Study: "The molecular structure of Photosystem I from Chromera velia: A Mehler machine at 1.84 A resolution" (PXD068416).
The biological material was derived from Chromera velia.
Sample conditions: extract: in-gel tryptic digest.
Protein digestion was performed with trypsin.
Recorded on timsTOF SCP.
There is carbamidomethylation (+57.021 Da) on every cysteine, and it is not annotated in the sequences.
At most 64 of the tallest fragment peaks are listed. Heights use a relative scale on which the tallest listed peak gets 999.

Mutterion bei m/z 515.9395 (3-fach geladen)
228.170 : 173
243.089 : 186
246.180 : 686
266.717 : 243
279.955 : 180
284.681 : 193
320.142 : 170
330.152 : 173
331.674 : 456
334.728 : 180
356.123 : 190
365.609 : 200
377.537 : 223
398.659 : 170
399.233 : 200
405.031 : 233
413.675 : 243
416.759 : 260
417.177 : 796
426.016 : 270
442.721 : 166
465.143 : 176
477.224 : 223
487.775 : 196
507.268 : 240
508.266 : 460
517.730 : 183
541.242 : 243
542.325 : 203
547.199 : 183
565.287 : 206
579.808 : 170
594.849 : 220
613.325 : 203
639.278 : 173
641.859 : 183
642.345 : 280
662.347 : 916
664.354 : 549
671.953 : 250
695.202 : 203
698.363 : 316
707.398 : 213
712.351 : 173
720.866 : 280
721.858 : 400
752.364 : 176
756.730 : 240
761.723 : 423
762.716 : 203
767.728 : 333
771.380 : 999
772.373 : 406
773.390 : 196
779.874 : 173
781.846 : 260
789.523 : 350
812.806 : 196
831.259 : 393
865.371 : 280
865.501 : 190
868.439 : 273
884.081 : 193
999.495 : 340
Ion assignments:
mz,ion
246.180,y2 +VK
565.287,y5 +GFD
662.347,y6 +P
331.674,y6²⁺
399.233,b3 +REL
642.345,b5 +WG
771.380,b6 +E
228.170,y2-H2O
417.177,internal PGFD
Peptide matches:
  RELWGEIPGFDVK | confident, 99%
Error: -1.3 ppm; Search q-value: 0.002; Source protein: photosystem I (psaB, D9IXI4); Specificity: one end was not made by the enzyme